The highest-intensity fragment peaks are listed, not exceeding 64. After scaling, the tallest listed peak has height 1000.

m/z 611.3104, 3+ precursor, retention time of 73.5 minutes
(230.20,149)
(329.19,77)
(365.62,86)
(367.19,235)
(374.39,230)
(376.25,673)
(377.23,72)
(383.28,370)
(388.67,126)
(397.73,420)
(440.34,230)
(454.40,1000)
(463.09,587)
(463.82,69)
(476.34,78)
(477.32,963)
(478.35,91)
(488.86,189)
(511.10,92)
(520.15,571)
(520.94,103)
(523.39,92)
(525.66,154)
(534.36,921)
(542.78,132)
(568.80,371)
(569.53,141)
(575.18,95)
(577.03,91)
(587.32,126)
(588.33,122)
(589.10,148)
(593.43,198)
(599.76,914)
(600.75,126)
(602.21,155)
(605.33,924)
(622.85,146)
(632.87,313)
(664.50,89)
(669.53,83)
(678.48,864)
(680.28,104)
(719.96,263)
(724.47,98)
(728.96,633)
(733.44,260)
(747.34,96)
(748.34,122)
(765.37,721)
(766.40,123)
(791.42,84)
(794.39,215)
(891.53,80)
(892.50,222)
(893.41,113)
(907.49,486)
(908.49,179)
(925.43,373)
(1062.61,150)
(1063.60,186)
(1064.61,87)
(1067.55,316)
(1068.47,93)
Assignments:
- 367.19: b1+
- 376.25: y1+
- 377.23: y1+ isotope
- 383.28: y4++
- 388.67: b5-H2O++
- 397.73: b5++
- 454.40: b6++
- 463.09: y5++
- 477.32: y2+
- 478.35: y2+ isotope
- 520.15: y6++
- 534.36: b7++
- 577.03: y7++
- 587.32: y3-H2O+
- 593.43: b3+
- 605.33: y3+
- 678.48: b9++
- 680.28: b4+
- 719.96: b10-H2O++
- 724.47: y10-H2O++
- 728.96: b10++
- 733.44: y10++
- 747.34: y4-H2O+
- 748.34: y4-NH3+
- 765.37: y4+
- 766.40: y4+ isotope
- 794.39: b5+
- 907.49: b6+
- 908.49: b6+ isotope
- 925.43: y5+
- 1067.55: b7+
- 1068.47: b7+ isotope
Candidate: [TMT6plex]-HPESNLC[Carbamidomethyl]C[Carbamidomethyl]QTK[TMT6plex] (confidence 0.99)
Monoisotopic mass: 1830.9122 Da
Cleavages seen: 9 of 10
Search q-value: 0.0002
Order not fixed by the main ion series: P2-E3

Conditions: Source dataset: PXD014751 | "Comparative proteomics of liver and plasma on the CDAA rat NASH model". The biological source of the sample is Rattus norvegicus. Experimental condition: strain: Han Wistar (RjHan:WI); time: 12 weeks on diet; diet: CDAA and CSAA animals mixed in one TMT plex. Digestion enzyme: trypsin. Instrument used: Orbitrap Fusion Lumos. Fragmentation used: CID. Expect fragment mass errors of up to 0.5 m/z.